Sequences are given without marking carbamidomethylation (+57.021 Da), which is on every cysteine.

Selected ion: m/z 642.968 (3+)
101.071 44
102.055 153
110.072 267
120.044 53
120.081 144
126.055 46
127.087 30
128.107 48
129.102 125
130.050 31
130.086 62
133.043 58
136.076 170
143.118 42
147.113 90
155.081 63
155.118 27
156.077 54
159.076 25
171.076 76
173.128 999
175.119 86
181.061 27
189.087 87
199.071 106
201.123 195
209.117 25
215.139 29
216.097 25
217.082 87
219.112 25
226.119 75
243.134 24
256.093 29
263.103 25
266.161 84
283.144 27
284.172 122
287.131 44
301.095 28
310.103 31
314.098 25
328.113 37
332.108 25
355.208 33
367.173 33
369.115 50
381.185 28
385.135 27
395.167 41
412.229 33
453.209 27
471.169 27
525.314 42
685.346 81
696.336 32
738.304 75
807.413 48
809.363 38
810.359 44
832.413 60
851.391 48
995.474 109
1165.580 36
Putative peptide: SLESEDTGIYFCLQHK, confident, 99%
Modifications: only the fixed ones | Monoisotopic mass: 1925.8829 Da | Matched intensity: 69% | Bond coverage: 9 of 15 | Taxon: Rattus norvegicus | Precursor neutral mass: 1925.882 Da | Cleavage: one end was not made by the enzyme | Stretches of unproven order: S1-L2, E3-T7, G8-I9
Annotation: 147.113: y1, 284.172: y2, 412.229: y3, 525.314: y4, 685.346: y5, 832.413: y6, 995.474: y7, 1165.580: y9, 201.123: b2, 129.102: y1-H2O, 130.086: y1-NH3, 266.161: y2-H2O, 173.128: a2, 159.076: int TG, 189.087: int ES-CO, 199.071: int ES-H2O, 215.139: int LE-CO, 217.082: int ES, 243.134: int LE, 314.098: int SED-H2O, 332.108: int SED, 471.169: int YFC, 101.071: imm Q, 102.055: imm E, 110.072: imm H, 120.081: imm F, 133.043: imm C(cam), 136.076: imm Y

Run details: The biological source of the sample is Rattus norvegicus. Digestion of the proteins employed trypsin.